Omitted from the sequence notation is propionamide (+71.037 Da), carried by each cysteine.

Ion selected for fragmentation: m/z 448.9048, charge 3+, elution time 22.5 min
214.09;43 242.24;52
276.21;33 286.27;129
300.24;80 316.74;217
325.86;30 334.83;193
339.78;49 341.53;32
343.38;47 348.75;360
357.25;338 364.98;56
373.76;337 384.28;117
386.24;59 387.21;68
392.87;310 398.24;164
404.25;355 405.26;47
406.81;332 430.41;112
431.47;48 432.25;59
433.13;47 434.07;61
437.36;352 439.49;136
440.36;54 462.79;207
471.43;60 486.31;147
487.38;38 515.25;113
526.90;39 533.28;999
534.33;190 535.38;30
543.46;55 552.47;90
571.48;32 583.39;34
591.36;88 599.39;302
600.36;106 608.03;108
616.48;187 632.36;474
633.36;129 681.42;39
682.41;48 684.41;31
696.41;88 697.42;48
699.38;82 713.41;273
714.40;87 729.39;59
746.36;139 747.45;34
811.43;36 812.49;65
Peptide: LKEDINVEQEK
Conf.: near certain
Runners-up: none in contention
Mods: none; Calculated mass: 1343.6933 Da; Error: -0.5 ppm; Matched intensity: 64%; Bond coverage: 8 of 10; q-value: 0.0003; Neutral mass: 1343.693 Da; Residues the ladder does not order: E3-D4, E10-K11
Matched peaks: {"b2": 242.24, "y2": 276.21, "b5++": 300.24, "y5++": 316.74, "b6++": 357.25, "y6++": 373.76, "y3-H2O": 386.24, "y3-NH3": 387.21, "y3": 404.25, "y3 iso1": 405.26, "b7++": 406.81, "y7++": 430.41, "b8++": 471.43, "b4": 486.31, "b4 iso1": 487.38, "y4-H2O": 515.25, "y4": 533.28, "y4 iso1": 534.33, "y9++": 552.47, "b5": 599.39, "b5 iso1": 600.36, "y10++": 616.48, "y5": 632.36, "y5 iso1": 633.36, "b6-NH3": 696.41, "b6-NH3 iso1": 697.42, "b6": 713.41, "b6 iso1": 714.40, "y6-NH3": 729.39, "y6": 746.36, "y6 iso1": 747.45, "b7": 812.49}

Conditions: Conditions of this sample: run type: fraction series; organism: Methanosaeta and Candidatus Velamenicoccus archaeovorus (enrichment culture); material: cells; medium: methanogenic medium with limonene as carbon source; extract: 10 000 S pellet (10kS cells); fraction: gel slice 10. The digest was prepared with trypsin. Peptides were fragmented with CID and the spectra were recorded on LTQ Orbitrap Velos. Fragments were measured at unit resolution, so match them within 0.5 m/z.